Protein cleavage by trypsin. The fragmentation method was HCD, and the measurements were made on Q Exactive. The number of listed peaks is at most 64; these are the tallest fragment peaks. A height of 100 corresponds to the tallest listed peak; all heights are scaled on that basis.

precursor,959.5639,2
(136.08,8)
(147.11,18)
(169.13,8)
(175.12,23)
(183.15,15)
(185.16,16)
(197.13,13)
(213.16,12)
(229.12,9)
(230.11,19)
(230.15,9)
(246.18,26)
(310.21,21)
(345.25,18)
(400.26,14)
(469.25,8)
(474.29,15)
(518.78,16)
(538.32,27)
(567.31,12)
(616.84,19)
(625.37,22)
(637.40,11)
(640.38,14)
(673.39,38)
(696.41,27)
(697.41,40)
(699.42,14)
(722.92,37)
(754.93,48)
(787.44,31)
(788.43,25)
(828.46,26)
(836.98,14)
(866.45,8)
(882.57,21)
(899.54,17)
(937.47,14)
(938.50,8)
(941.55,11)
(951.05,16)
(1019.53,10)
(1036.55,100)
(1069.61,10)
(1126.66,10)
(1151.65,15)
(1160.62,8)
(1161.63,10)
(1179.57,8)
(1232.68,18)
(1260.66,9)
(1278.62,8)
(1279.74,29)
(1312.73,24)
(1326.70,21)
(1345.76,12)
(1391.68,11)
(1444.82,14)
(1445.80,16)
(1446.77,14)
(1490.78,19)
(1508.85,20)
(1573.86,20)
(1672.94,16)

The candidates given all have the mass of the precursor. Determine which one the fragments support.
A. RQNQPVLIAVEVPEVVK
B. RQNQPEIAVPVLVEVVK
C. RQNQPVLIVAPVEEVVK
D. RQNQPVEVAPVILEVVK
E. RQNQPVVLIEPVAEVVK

Best fit: B
Matched fragment ions of the b and y series: 10 for A, 20 for B, 10 for C, 10 for D and 10 for E.

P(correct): 0.99
Peak identities: 147.11 is y1, 169.13 is int VP-CO, 185.16 is int VL-CO, 197.13 is int VP, 213.16 is int VL, 229.12 is int VE, 246.18 is y2, 310.21 is int PVL, 345.25 is y3, 469.25 is b8++, 474.29 is y4, 518.78 is b9++, 538.32 is int PVLVE, 567.31 is b10++, 616.84 is b11++, 637.40 is int PVLVEV, 673.39 is b12++, 722.92 is b13++, 787.44 is b14++, 828.46 is b15-NH3++, 836.98 is b15++, 866.45 is b7, 882.57 is y8, 951.05 is precursor-NH3++, 1019.53 is b9-NH3, 1036.55 is b9, 1232.68 is b11, 1345.76 is b12, 1444.82 is b13, 1573.86 is b14, 1672.94 is b15